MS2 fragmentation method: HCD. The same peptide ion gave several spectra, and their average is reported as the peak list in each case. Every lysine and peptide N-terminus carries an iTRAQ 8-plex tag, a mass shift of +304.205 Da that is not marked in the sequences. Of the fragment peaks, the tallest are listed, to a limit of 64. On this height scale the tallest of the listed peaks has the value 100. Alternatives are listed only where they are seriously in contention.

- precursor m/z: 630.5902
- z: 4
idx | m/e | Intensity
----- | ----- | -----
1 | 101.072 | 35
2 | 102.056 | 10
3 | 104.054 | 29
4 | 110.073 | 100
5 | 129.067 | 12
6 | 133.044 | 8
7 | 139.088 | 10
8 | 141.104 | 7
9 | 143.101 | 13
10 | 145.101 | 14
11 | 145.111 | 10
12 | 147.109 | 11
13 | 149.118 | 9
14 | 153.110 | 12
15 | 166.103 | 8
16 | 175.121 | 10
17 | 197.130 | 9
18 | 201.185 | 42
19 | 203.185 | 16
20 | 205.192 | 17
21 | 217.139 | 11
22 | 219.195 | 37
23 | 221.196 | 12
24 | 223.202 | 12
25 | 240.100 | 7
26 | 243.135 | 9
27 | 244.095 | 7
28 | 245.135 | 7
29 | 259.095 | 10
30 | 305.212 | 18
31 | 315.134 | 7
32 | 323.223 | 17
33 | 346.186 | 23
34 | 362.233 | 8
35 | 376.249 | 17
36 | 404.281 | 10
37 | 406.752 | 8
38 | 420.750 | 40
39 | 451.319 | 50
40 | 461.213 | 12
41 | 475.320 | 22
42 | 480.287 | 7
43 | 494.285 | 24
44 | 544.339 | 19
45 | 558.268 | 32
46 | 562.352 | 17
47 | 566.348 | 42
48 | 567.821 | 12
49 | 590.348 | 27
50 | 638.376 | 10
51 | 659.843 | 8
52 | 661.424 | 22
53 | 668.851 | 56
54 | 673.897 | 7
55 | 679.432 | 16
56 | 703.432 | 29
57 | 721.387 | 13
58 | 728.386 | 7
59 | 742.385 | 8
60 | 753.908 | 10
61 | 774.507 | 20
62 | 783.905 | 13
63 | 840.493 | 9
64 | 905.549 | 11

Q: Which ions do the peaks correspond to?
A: 451.319 (y1 +K) | 566.348 (y2 +D) | 679.432 (y3 +L) | 376.249 (b1 +A) | 475.320 (b2 +V) | 703.432 (b4 +LD) | 840.493 (b5 +H) | 420.750 (b5^2) | 494.285 (b6^2 +F) | 567.821 (b7^2 +F) | 668.851 (b9^2 +SD) | 742.385 (b10^2 +F) | 661.424 (y3-H2O) | 659.843 (b9-H2O^2) | 783.905 (b11-H2O^2) | 101.072 (imm. Q) | 110.073 (imm. H) | 305.212 (whole tag)

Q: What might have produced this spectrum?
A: AVLDHFFSDFTQQLDK [confident]

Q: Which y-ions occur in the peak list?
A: y1, y2 and y3.

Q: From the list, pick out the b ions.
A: b1, b2, b4, b5, b6, b7, b9 and b10.

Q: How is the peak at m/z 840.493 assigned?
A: m/z 840.493 = b5; the first 5 residues (AVLDH), charge 1+.

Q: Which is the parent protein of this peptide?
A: DNA topoisomerase 1 (topA, P06612), residues 562 to 577.